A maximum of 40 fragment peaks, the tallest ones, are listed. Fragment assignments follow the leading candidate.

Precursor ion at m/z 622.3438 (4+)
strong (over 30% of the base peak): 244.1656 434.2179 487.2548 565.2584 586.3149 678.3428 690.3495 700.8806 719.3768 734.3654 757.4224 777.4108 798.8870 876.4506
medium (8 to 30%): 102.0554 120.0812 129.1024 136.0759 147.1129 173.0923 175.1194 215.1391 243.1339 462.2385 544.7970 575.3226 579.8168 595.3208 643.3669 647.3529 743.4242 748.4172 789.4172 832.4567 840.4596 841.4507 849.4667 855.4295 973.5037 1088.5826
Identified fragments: {"y1": 147.11, "y2": 244.17, "y4": 462.24, "y5": 575.32, "y6": 690.35, "y7": 789.42, "y8": 876.45, "y9": 973.50, "y9^2": 487.25, "b2": 243.13, "b6": 647.35, "b13^2": 643.37, "b14^2": 700.88, "b15^2": 757.42, "b17^2": 849.47, "y1-H2O": 129.10, "b15-H2O^2": 748.42, "b17-H2O^2": 840.46, "a2": 215.14, "E immonium": 102.06}
Assignment: LEGPHLSLKGPGVDLPSVDLSMPK
How sure: fairly high
Could also be: -
Mods: none
Monoisotopic mass: 2485.3250 Da
Intensity explained: 48%
Bond coverage: 12 of 23
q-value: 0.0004
Source protein: AHNAK nucleoprotein (Ahnak, E9Q616)
Organism: Mus musculus
Order not fixed by the main ion series: L1-E2, G3-L6, S7-V13, S21-M22
Likely co-fragmented peptide: RIPIHNEDITYDELVLMMQR, charge 4, m/z 622.32; its peaks: y1 175.12, y3 434.22, y4 565.26, y5 678.34, y6 777.41, b9 1088.58

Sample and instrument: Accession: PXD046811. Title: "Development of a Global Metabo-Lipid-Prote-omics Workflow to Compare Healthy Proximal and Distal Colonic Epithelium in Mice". The sample originates from Mus musculus. Sample details: genotype: wild type; health: healthy. Proteolysis: trypsin. Spectra were recorded on Q Exactive HF-X using HCD fragmentation.